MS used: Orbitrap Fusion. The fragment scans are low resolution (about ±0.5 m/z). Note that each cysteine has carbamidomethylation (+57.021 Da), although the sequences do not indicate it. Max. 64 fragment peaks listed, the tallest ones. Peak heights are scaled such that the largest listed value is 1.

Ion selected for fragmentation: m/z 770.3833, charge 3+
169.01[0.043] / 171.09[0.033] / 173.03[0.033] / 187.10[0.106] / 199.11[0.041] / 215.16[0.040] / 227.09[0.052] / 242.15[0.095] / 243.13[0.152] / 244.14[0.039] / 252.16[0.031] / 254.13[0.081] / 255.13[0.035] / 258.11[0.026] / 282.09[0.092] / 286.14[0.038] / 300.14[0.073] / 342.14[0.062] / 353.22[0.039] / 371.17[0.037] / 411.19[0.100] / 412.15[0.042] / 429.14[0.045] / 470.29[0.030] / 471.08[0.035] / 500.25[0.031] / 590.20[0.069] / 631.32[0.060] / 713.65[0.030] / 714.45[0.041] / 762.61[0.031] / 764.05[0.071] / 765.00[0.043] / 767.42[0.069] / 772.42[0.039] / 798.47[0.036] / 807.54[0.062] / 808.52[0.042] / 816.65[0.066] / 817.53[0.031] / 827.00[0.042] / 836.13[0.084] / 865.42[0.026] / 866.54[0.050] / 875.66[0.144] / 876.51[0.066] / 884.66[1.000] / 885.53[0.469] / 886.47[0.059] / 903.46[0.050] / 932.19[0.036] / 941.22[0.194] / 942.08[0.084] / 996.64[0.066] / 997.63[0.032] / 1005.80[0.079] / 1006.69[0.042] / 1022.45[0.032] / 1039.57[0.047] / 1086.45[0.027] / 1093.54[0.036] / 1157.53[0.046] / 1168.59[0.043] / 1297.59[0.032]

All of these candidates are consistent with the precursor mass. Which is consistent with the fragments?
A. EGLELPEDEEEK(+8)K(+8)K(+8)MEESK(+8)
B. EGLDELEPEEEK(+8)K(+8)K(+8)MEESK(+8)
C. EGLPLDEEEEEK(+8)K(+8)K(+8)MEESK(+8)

Choice A, EGLELPEDEEEK(+8)K(+8)K(+8)MEESK(+8). Tally of matched b and y ions: 17 for A, 15 for B and 13 for C.

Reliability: 99%
Fragment ions: 884.66: y14++ | 941.22: y15++ | 875.66: y14-H2O++ | 187.10: b2 | 411.19: b4-H2O | 242.15: y2 | 282.09: b3-H2O | 836.13: y13++ | 300.14: b3 | 767.42: y6 | 631.32: y5 | 903.46: y7 | 1039.57: y8 | 429.14: b4 | 1168.59: y9 | 353.22: y3-H2O | 371.17: y3 | 500.25: y4 | 865.42: b8-H2O